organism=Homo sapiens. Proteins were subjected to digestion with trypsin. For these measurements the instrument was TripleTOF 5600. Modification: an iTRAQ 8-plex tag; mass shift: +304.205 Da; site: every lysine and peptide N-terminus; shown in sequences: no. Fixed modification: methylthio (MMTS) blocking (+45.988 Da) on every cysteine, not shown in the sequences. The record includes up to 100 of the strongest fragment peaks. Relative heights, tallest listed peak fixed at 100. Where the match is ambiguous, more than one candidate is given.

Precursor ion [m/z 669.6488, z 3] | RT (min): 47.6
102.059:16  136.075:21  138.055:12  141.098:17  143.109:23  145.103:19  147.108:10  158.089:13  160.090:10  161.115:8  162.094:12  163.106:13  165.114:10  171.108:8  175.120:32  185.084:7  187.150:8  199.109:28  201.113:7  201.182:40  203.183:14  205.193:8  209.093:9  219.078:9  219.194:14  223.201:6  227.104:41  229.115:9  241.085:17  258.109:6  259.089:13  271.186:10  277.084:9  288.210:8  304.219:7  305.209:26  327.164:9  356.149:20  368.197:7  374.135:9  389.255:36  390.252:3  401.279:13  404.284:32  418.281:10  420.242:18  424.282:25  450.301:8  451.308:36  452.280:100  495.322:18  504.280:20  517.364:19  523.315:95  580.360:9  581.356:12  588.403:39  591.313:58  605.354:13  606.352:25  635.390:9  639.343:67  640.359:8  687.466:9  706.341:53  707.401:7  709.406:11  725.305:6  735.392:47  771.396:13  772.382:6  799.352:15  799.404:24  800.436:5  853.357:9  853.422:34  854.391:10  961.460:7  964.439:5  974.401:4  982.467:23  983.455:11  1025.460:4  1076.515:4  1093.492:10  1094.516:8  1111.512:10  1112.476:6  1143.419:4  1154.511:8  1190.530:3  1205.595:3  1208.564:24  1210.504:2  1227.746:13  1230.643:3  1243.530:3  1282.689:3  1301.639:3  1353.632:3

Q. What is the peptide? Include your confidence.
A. FAM(ox)EPEEFDSDTLR
Confidence in the match: 99%

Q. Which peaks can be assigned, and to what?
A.
y_1: 175.120
y_2: 288.210
y_3: 389.255
y_4: 504.280
y_5: 591.313
y_6: 706.341
y_7: 853.422
y_8: 982.467
y_9: 1111.512
y_10: 1208.564
b_1: 452.280
b_2: 523.315
b_4: 799.404
y_1-17: 158.089
y_8-18: 964.439
y_9-18: 1093.492
y_10-18: 1190.530
a_1: 424.282
a_2: 495.322
internal-EPE: 356.149